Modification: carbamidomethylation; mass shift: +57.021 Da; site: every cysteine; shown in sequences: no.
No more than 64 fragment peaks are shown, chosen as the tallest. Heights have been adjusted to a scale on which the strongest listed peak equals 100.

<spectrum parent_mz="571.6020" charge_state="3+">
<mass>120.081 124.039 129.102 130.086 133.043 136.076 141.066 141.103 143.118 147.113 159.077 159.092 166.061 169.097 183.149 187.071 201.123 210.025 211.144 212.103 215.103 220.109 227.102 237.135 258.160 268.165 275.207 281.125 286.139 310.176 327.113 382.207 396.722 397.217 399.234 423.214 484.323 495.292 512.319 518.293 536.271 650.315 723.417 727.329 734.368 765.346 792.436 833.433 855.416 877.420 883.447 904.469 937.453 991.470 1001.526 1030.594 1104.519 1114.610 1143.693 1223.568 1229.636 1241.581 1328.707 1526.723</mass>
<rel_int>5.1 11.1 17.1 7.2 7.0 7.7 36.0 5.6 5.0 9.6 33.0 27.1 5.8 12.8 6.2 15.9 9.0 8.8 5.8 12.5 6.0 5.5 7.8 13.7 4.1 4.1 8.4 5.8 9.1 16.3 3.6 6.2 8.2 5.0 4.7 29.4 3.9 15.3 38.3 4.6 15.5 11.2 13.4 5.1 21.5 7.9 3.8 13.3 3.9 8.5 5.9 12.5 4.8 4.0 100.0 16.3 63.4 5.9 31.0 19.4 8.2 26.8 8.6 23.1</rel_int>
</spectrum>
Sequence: GEWVHPEIDNPEYK, probability 0.99
Modifications: none
Chemical formula: C78H109N19O25
Calculated mass: 1711.7842 Da
Precursor error: -0.0 ppm
Intensity explained: 37%
Backbone bonds with an ion: 8 of 13
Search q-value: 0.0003
Precursor neutral mass: 1711.784 Da
Order taken from the database: G1-E2, W3-V4, P6-I8, P11-E12
Peak annotations:
* 147.113 = y1
* 310.176 = y2
* 536.271 = y4
* 650.315 = y5
* 765.346 = y6
* 1104.519 = y9
* 1241.581 = y10
* 1526.723 = y12
* 187.071 = b2
* 129.102 = y1-H2O
* 130.086 = y1-NH3
* 1223.568 = y10-H2O
* 159.077 = a2
* 423.214 = WVH internal
* 136.076 = Y immonium
* 159.092 = W immonium

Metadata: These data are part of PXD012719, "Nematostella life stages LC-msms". Material from Nematostella vectensis was analysed. The protein sample was treated with trypsin for digestion. Spectra from Q Exactive. The software merged each recognised isotope cluster into one peak at charge 1.